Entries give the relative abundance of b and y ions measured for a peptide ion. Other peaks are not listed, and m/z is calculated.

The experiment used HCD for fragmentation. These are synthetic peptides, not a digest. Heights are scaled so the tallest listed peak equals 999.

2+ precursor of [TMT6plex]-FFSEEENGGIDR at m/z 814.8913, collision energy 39
175.119/999 y1
290.146/50 y2
377.239/470 b1
403.230/20 y3
460.251/50 y4
517.273/100 y5
524.307/180 b2
611.339/110 b3
631.316/170 y6
740.382/170 b4
760.358/110 y7
869.424/160 b5
889.401/90 y8
998.467/90 b6
1018.444/30 y9
1105.476/100 y10
1112.510/30 b7
1169.531/20 b8
1226.553/60 b9
1252.544/100 y11
1454.664/50 b11

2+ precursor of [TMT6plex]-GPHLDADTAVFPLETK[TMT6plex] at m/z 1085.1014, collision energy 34
287.192/150 b1
376.276/450 y1
477.323/480 y2
518.767/40 b8^2
521.303/320 b3
554.285/100 b9^2
603.819/70 b10^2
606.366/340 y3
634.387/290 b4
719.450/40 y4
749.414/699 b5
816.503/999 y5
820.451/100 b6
935.478/460 b7
942.009/50 y15^2
963.571/509 y6
1036.526/90 b8
1062.640/160 y7
1107.563/190 b9
1133.677/80 y8
1206.632/270 b10
1234.724/200 y9
1349.751/70 y10
1353.700/230 b11
1420.788/130 y11
1535.815/80 y12

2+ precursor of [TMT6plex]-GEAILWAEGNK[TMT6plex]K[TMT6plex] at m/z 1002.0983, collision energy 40
287.192/120 b1
376.276/310 y1
416.234/629 b2
487.271/999 b3
552.843/20 y6^2
600.355/909 b4
645.882/40 y7^2
702.424/30 y8^2
713.440/569 b5
733.534/130 y2
847.577/60 y3
899.519/190 b6
904.598/310 y4
970.556/110 b7
1033.641/150 y5
1099.599/60 b8
1104.678/280 y6
1270.663/40 b10
1290.757/220 y7
1403.841/130 y8

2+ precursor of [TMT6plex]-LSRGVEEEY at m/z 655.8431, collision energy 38
182.081/480 y1
311.124/50 y2
322.208/80 b4^2
343.254/160 b1
371.742/60 b5^2
430.286/60 b2
436.264/669 b6^2
500.785/819 b7^2
565.306/999 b8^2
586.387/60 b3
742.477/20 b5
871.520/80 b6
968.432/170 y8
1000.562/80 b7
1129.605/70 b8

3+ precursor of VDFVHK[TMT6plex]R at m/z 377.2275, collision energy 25
175.119/40 y1
215.103/60 b2
266.692/20 y2^2
335.222/100 y3^2
384.756/110 y4^2
458.290/609 y5^2
515.803/999 y6^2

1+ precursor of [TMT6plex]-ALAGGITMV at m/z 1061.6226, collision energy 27
301.207/140 b1
414.291/360 b2
485.328/460 b3
542.350/200 b4
599.371/390 b5
712.456/999 b6
813.503/490 b7
944.544/569 b8

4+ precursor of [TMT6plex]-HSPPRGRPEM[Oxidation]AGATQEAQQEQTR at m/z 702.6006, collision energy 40
175.119/410 y1
276.167/200 y2
339.868/30 b7^3
367.229/190 b1
402.738/40 b5^2
404.225/420 y3
415.233/180 b9^3
454.261/320 b2
464.245/50 b10^3
506.931/60 b12^3
530.610/60 b13^3
533.268/619 y4
564.293/80 b14^3
606.979/170 b15^3
622.346/130 b9^2
645.308/110 y11^2
649.993/290 b16^3
661.326/919 y5
673.672/60 b17^3
716.359/50 b18^3
759.045/40 b19^3
759.893/50 b12^2
789.385/759 y6
845.936/70 b14^2
860.422/999 y7
974.486/140 b16^2
989.465/559 y8
1117.523/180 y9
1218.571/60 y10
1346.630/40 y12
1417.667/70 y13

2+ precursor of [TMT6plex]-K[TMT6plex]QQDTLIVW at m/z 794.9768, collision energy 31
205.097/70 y1
304.166/60 y2
479.790/260 b4^2
530.314/320 b5^2
586.856/969 b6^2
643.398/999 b7^2
692.932/430 b8^2
958.572/40 b4
1059.620/40 b5
1172.704/90 b6
1285.788/70 b7
1384.856/10 b8

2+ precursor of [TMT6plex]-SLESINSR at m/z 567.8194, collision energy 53
175.119/719 y1
262.151/220 y2
317.202/809 b1
376.194/110 y3
430.286/529 b2
559.329/999 b3
576.310/170 y5
646.361/450 b4
705.353/40 y6
759.445/10 b5
818.437/20 y7

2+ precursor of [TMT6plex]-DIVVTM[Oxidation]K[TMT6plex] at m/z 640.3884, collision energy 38
345.197/999 b1
376.276/290 y1
458.281/699 b2
523.311/40 y2
557.350/779 b3
624.359/70 y3
656.418/410 b4
723.427/50 y4
757.466/140 b5
822.496/50 y5
935.580/10 y6

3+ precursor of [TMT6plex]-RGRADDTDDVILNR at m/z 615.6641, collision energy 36
175.119/529 y1
289.162/40 y2
300.201/60 b3^2
335.719/60 b4^2
386.271/60 b1
393.233/849 b5^2
402.246/170 y3
450.746/999 b6^2
501.270/50 b7^2
515.330/110 y4
558.783/579 b8^2
614.398/509 y5
665.831/280 b10^2
701.850/20 y12^2
722.373/220 b11^2
729.425/350 y6
778.915/70 b12^2
835.937/140 b13^2
844.452/90 y7
945.500/310 y8
1060.527/180 y9